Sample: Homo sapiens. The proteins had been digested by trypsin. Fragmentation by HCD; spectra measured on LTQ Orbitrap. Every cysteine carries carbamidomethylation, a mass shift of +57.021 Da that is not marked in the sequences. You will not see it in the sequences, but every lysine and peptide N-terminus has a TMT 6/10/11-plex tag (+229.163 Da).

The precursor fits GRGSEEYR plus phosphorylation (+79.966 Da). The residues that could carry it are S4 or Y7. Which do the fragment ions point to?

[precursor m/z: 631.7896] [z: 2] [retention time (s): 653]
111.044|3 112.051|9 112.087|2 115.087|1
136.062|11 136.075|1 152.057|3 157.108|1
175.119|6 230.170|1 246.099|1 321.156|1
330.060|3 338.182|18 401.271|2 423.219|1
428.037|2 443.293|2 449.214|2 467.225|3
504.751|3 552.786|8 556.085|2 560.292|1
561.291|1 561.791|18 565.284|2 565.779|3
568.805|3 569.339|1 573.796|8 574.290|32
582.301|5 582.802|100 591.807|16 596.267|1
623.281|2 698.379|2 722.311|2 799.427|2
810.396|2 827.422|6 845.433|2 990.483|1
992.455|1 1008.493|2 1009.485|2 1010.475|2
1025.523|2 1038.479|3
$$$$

What is seen for y2 at 338.182, y3 at 467.225 and y4 at 596.267 fits S4 and does not fit Y7. The modification lies on S4, hence GRGS(+79.97)EEYR.

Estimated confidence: almost certain, 99%
Fragment annotation:
112.09	Imm-R-NH3
136.08	Imm-Y
157.11	y1-H2O
175.12	y1
230.17	intact tag
321.16	y2-NH3
338.18	y2
443.29	b2
449.21	y3-H2O
467.23	y3
569.34	b4-H3PO4
582.80	p-H3PO4 2+
596.27	y4
623.28	p-NH3 2+
698.38	b5-H3PO4
722.31	y6-H3PO4
827.42	b6-H3PO4
990.48	b7-H3PO4